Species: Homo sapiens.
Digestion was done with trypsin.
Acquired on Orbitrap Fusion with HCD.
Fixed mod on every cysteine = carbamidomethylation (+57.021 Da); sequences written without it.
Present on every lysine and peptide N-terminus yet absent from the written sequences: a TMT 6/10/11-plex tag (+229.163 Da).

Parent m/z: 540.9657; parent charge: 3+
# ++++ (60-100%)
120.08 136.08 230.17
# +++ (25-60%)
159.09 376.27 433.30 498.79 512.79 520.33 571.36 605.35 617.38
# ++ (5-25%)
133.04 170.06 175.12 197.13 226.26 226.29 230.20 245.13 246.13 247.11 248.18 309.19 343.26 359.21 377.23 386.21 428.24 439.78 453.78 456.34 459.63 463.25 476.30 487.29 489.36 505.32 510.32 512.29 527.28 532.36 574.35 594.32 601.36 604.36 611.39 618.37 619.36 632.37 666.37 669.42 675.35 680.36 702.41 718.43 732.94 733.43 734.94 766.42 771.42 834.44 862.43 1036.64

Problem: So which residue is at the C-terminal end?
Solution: K, lysine.

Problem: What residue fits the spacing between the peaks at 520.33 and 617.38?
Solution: The spacing comes out at 97.05. That corresponds to proline (P), residue mass 97.05.

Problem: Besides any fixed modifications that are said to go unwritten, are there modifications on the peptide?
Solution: No modification to report.

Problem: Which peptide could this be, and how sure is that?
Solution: ILDMCAAPGSK (prob. 99%)

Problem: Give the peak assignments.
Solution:
| m/z | ion |
|---|---|
| 133.04 | Imm-C(cam) |
| 230.17 | intact tag |
| 309.19 | y4^2 |
| 343.26 | b1 |
| 376.27 | y1 |
| 456.34 | b2 |
| 520.33 | y3 |
| 571.36 | b3 |
| 617.38 | y4 |
| 702.41 | b4 |
| 834.44 | a5 |
| 862.43 | b5 |